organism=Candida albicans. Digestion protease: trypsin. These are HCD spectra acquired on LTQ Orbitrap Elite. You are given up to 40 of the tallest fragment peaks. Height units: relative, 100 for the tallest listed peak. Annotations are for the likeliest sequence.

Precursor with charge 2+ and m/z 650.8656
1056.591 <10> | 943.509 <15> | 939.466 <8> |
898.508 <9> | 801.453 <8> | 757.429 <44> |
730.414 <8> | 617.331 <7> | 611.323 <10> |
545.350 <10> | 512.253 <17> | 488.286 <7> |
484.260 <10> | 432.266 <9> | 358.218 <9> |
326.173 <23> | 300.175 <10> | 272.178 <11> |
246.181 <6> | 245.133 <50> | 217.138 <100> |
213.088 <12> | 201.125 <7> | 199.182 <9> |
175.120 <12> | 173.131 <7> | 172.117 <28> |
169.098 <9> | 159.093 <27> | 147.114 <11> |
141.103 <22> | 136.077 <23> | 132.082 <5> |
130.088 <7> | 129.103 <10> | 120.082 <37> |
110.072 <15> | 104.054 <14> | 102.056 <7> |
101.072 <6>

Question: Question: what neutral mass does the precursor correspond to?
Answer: Applying (m/z − 1.00728) × 2 yields 1299.717 Da.

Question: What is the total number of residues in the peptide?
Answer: It has 10 residues.

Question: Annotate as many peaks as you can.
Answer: 147.114 y1 | 246.181 y2 | 432.266 y3 | 545.350 y4 | 757.429 y6 | 943.509 y7 | 1056.591 y8 | 245.133 b2 | 358.218 b3 | 129.103 y1-H2O | 130.088 y1-NH3 | 217.138 a2 | 213.088 internal-PD | 272.178 internal-LW-CO | 300.175 internal-LW | 326.173 internal-PDL | 512.253 internal-LWPD | 611.323 internal-PDLWV | 104.054 Imm-M | 159.093 Imm-W

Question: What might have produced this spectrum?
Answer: MILWPDLWVK (99%)